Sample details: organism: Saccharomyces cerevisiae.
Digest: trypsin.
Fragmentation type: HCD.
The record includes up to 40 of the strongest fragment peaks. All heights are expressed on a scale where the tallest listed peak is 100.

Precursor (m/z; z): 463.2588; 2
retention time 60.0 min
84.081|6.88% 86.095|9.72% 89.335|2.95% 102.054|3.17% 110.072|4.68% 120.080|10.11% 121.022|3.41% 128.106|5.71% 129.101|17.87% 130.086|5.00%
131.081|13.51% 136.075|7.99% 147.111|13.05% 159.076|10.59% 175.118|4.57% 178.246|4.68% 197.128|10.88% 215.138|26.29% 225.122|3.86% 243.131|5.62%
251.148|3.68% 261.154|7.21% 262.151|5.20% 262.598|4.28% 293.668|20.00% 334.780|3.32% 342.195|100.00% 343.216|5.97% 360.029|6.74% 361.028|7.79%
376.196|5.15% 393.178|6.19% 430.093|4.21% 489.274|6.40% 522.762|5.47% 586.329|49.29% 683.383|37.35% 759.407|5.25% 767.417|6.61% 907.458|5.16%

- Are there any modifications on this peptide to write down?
  No, none.

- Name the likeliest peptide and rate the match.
  1) ELPPINSR - very high

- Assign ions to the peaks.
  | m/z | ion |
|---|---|
| 175.118 | y_1 |
| 262.151 | y_2 |
| 376.196 | y_3 |
| 489.274 | y_4 |
| 586.329 | y_5 |
| 293.668 | y_5++ |
| 683.383 | y_6 |
| 342.195 | y_6++ |
| 243.131 | b_2 |
| 225.122 | b_2-H2O |
| 102.054 | a_1 |
| 215.138 | a_2 |
| 86.095 | imm(L/I) |

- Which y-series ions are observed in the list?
  y1, y2, y3, y4, y5 and y6.